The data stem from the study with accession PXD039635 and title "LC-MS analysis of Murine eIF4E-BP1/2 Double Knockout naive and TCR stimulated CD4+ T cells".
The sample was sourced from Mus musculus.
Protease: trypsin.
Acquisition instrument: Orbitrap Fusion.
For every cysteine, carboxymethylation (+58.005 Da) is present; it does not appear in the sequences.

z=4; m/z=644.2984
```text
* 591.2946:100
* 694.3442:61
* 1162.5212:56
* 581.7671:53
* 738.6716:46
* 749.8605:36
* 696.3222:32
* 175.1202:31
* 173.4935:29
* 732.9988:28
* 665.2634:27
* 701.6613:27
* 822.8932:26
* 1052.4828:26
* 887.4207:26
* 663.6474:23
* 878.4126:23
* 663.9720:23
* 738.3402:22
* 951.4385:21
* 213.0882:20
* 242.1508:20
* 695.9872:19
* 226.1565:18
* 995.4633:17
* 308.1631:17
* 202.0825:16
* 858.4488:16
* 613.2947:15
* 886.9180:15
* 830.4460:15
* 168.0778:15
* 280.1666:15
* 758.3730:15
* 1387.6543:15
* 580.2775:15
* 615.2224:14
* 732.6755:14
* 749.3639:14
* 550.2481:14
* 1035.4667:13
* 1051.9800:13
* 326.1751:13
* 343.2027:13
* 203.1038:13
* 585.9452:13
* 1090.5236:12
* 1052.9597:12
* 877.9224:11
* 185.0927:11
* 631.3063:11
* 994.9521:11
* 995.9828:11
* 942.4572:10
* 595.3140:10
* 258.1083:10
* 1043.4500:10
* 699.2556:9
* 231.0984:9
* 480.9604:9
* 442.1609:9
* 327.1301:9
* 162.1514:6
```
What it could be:
1) ETLQNSEQEQPKPNTGKDCVDR | 0.99
Theoretical neutral mass: 2573.1664 Da; Precursor mass error: -0.7 ppm; Explained intensity: 53%; Bond coverage: 11 of 21; From protein: Leucine-rich repeat flightless-interacting protein 1 (Lrrfip1, Q3UZ39); Residues: 260-281; Species: Mus musculus; Observed mass: 2573.164 Da; Residues the ladder does not order: E1-T2, L3-Q4, S6-E7, P11-K12, P13-N14, T15-K17, D18-D21
Peak assignments: [(175.1202, "y1"), (202.0825, "internal NS"), (203.1038, "a2"), (213.0882, "b2-18"), (226.1565, "internal PK"), (231.0984, "b2"), (242.1508, "internal LQ"), (258.1083, "internal EQ"), (326.1751, "b3-18"), (343.2027, "internal TLQ"), (581.7671, "y10^2"), (663.6474, "y17^3"), (665.2634, "y5"), (694.3442, "y12^2"), (701.6613, "y18^3"), (749.3639, "y13-18^2"), (749.8605, "y13-17^2"), (758.3730, "y13^2"), (822.8932, "y14^2"), (877.9224, "y15-18^2"), (878.4126, "y15-17^2"), (886.9180, "y15^2"), (887.4207, "y15^2 M+1"), (942.4572, "y16-18^2"), (951.4385, "y8"), (994.9521, "y17^2"), (1043.4500, "y18-17^2"), (1051.9800, "y18^2"), (1052.4828, "y18^2 M+1"), (1162.5212, "y10"), (1387.6543, "y12")]